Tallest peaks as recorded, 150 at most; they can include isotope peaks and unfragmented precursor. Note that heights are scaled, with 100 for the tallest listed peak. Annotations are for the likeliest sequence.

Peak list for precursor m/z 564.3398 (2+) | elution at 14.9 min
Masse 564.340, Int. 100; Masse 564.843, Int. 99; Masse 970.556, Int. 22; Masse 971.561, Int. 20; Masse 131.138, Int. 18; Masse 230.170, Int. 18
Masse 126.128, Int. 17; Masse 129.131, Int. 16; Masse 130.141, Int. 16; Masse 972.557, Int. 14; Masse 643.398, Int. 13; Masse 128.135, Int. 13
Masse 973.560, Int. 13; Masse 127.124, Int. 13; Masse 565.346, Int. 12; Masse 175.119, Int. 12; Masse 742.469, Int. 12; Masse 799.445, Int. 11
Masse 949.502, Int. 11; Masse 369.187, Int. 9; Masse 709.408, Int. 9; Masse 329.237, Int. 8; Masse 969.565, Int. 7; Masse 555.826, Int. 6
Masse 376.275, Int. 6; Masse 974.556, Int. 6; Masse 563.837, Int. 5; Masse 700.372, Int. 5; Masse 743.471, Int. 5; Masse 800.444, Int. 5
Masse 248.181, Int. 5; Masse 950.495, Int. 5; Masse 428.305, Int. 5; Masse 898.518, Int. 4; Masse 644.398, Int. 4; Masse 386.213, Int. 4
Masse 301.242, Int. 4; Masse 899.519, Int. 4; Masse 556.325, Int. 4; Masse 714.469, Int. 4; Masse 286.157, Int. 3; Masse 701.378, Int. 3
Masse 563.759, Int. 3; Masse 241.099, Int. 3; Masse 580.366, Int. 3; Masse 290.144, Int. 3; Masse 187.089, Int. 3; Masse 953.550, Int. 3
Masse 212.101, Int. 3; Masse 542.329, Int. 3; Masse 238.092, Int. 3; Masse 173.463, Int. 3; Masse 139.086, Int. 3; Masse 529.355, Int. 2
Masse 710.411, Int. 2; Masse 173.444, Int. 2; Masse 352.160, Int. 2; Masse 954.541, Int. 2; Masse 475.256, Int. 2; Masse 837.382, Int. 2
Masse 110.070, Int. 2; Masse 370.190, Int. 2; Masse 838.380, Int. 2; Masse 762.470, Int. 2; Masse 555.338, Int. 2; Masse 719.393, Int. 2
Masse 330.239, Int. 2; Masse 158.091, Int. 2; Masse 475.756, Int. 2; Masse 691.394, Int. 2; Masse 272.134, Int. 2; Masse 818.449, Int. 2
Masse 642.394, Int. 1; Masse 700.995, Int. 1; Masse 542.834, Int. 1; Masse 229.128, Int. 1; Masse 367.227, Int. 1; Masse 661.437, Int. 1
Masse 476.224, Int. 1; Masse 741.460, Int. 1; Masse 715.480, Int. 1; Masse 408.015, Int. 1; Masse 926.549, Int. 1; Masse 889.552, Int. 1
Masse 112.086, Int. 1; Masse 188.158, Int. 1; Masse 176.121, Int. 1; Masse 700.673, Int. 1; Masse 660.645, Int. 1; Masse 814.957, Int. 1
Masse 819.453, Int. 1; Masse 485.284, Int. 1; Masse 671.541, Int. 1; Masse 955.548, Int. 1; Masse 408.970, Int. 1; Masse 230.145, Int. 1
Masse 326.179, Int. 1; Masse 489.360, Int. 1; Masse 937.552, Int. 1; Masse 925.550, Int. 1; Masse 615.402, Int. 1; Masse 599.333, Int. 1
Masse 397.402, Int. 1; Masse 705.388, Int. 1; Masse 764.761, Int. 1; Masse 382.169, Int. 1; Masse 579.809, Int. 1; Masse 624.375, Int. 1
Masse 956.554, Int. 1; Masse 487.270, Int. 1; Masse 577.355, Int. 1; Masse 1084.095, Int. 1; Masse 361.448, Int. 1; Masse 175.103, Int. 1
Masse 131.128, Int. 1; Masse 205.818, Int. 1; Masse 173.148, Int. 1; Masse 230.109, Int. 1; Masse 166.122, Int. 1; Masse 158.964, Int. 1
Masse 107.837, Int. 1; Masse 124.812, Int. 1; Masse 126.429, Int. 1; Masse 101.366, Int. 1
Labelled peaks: 564.340 is parent++ | 564.843 is parent++ 13C | 131.138 is reporter ion | 230.170 is tag ion | 126.128 is reporter ion | 129.131 is reporter ion | 130.141 is reporter ion | 643.398 is b4 | 128.135 is reporter ion | 127.124 is reporter ion | 565.346 is parent++ 13C2 | 175.119 is y1 | 742.469 is b5 | 799.445 is y7 | 369.187 is y3-NH3 | 329.237 is b1 | 555.826 is parent-NH3++ | 700.372 is y6 | 743.471 is b5 13C | 800.444 is y7 13C | 428.305 is b2 | 644.398 is b4 13C | 386.213 is y3 | 301.242 is a1 | 556.325 is parent-NH3++ 13C | 714.469 is a5 | 701.378 is y6 13C | 953.550 is b7 | 529.355 is b3 | 370.190 is y3-NH3 13C | 555.338 is parent-H2O++ | 330.239 is b1 13C | 158.091 is y1-NH3 | 272.134 is y2-NH3 | 112.086 is imm(R-NH3) | 176.121 is y1 13C | 485.284 is y4 | 615.402 is a4 | 599.333 is y5
Rank 1: [TMT6plex]-VVTNVPNR [99%]
Modified residues: a TMT 6/10/11-plex tag on the N-terminus | Chemical formula: C46[13C]4H87N14[15N]O14 | Theoretical neutral mass: 1126.6661 Da

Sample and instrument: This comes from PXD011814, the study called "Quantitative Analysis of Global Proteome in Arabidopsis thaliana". Sample: Arabidopsis thaliana. Liquid nitrogen grinding, urea lysis, TCA precipitation, trypsin digestion, TMT 6-plex labelling, high pH RP-HPLC into 18 fractions, nanoLC-MS/MS on Q Exactive with EASY-nLC 1000. Conditions of this sample: material: seedling. The protease here was trypsin. Spectra from Q Exactive, fragmentation method HCD.